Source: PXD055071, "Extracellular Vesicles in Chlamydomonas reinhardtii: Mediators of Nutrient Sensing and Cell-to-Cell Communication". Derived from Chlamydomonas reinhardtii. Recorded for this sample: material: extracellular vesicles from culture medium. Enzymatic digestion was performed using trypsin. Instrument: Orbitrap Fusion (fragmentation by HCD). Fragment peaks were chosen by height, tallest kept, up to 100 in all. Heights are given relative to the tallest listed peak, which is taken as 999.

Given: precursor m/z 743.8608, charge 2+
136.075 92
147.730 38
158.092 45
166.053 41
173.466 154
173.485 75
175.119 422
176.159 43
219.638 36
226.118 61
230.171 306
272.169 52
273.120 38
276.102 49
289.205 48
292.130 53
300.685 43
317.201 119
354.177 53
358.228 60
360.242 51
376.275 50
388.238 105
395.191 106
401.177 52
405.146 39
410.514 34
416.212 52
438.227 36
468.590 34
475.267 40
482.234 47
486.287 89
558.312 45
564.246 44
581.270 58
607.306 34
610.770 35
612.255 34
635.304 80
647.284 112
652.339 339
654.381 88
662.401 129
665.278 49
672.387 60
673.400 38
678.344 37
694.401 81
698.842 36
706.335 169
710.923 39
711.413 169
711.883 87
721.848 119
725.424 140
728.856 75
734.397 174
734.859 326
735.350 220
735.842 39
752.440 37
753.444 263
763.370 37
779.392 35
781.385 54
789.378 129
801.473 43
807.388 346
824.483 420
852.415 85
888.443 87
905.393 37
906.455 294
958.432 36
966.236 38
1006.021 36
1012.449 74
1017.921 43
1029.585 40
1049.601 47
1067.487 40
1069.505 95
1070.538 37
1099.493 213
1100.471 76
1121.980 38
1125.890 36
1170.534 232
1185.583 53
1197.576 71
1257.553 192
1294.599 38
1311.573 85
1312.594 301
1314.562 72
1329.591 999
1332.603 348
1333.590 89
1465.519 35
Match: (+229.16)-SASC(+57.02)ATVYQDR
Confidence in the match: 0.99
Modified residues: a TMT 6/10/11-plex tag on the N-terminus and carbamidomethylation on C4
Elemental formula: C58[13C]4H100N17[15N]O22S
Intensity explained: 41%
Backbone bonds with an ion: 10 of 10
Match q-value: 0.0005
Source protein: ACB domain-containing protein (CHLRE_02g074650v5, A0A2K3E021)
Protein positions: 321-331
Order taken from the database: none
Assigned peaks: 175.119: y1, 581.270: y4, 781.385: y6, 852.415: y7, 1012.449: y8, 1099.493: y9, 1170.534: y10, 317.201: b1, 388.238: b2, 475.267: b3, 635.304: b4, 706.335: b5, 807.388: b6, 906.455: b7, 1069.505: b8, 1197.576: b9, 1312.594: b10, 158.092: y1-NH3, 273.120: y2-NH3, 401.177: y3-NH3, 564.246: y4-NH3, 763.370: y6-H2O, 789.378: b6-H2O, 888.443: b7-H2O, 1294.599: b10-H2O, 289.205: a1, 360.242: a2, 607.306: a4, 678.344: a5, 779.392: a6, 734.859: precursor-H2O^2, 735.350: precursor-NH3^2, 136.075: imm Y, 230.171: intact tag